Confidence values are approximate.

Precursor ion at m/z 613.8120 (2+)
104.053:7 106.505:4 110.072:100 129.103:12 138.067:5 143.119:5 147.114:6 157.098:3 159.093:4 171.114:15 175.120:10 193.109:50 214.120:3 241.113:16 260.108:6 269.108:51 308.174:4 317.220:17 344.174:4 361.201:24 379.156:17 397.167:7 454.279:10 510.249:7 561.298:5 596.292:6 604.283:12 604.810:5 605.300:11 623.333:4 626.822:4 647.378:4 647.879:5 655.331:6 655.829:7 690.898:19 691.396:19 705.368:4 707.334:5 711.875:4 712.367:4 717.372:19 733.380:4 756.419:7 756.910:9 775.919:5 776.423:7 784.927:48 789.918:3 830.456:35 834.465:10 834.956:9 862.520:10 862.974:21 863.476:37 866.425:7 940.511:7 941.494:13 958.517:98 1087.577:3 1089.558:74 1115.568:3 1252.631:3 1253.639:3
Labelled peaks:
y1+ +R	175.120
y2+ +W	361.201
y4+ +NE	604.283
y5+ +L	717.372
y6+ +L	830.456
y7+ +Q	958.517
y8+ +M	1089.558
b2+ +HM	269.108
b3+ +Q	397.167
b4+ +L	510.249
b5+ +L	623.333
b7+ +NE	866.425
y2-NH3+	344.174
y7-H2O+	940.511
y7-NH3+	941.494
b3-H2O+	379.156
a2+	241.113
p-H2O++	604.810
p-NH3++	605.300
MQ internal	260.108
imm. M	104.053
imm. H	110.072
imm. W	159.093
Proposed sequence: HMQLLNEWR
Probability correct: 0.99
PTMs: none; Theoretical neutral mass: 1225.6026 Da; Precursor mass error: +5.6 ppm; Intensity explained: 57%; Bonds covered: 7 of 8; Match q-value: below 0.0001; Source protein: Cytochrome C (C3Y92_18545, A0A4P6I522); Location: 54-62; Measured neutral mass: 1225.609 Da; Order not fixed by the main ion series: N6-E7

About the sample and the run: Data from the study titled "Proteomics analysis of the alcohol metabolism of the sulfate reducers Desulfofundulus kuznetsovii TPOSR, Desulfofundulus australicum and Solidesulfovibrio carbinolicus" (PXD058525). Conditions of this sample: material: cells; genotype: wild type; treatment: electron donor: ethanol; dose: 20 mM; medium: sulfate basal medium with cobalt and vitamin B12; time: mid-exponential phase. Proteolysis was carried out with trypsin. Instrument: Orbitrap Exploris 480, HCD.